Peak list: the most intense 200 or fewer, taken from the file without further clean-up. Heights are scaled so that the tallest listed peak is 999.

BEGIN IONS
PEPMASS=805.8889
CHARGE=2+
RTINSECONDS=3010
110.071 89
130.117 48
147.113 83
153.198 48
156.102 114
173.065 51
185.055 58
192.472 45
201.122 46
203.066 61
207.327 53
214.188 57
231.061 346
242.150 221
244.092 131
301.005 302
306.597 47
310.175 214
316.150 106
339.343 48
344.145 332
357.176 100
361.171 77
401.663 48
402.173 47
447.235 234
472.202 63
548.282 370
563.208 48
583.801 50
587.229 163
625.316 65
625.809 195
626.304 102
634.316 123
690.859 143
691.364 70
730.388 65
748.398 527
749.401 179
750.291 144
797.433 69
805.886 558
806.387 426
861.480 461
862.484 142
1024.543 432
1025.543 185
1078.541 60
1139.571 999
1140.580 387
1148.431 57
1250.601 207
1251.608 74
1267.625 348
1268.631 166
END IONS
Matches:
  DDLQDYIK(+72.02)THYK - 90%
Modified residues: lactylation on K8
Formula: C72H107N17O25
Calculated mass: 1609.7624 Da
Precursor mass error: +0.5 ppm
Share of listed intensity explained: 86%
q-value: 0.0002
Source protein: Mitochondrial-processing peptidase subunit beta (LOC113203431, A0A9C6U1P3)
Location: 211-222
Stretches of unproven order: none
Assignments:
110.071  immonium H
147.113  y1
203.066  a2
231.061  b2
242.150  LQ internal
244.092  QD internal
310.175  y2
316.150  a3
344.145  b3
357.176  DLQ internal
402.173  THY internal
447.235  y3
472.202  b4
548.282  y4
587.229  b5
625.316  y9-H2O^2
625.809  y9-NH3^2
634.316  y9^2
690.859  y10^2
691.364  y10^2 13C
730.388  y5-H2O
748.398  y5
749.401  y5 13C
750.291  b6
805.886  precursor^2
806.387  precursor^2 13C
861.480  y6
862.484  y6 13C
1024.543  y7
1025.543  y7 13C
1139.571  y8
1140.580  y8 13C
1250.601  y9-NH3
1251.608  y9-NH3 13C
1267.625  y9
1268.631  y9 13C

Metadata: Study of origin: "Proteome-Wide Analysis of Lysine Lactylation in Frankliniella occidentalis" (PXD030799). Sample origin: Frankliniella sp. BIOUG14947-G11. Experimental condition: material: whole insect; extract: anti-lactyllysine immunoaffinity enrichment. For digestion, trypsin was used. Instrument and fragmentation method: Q Exactive HF, HCD.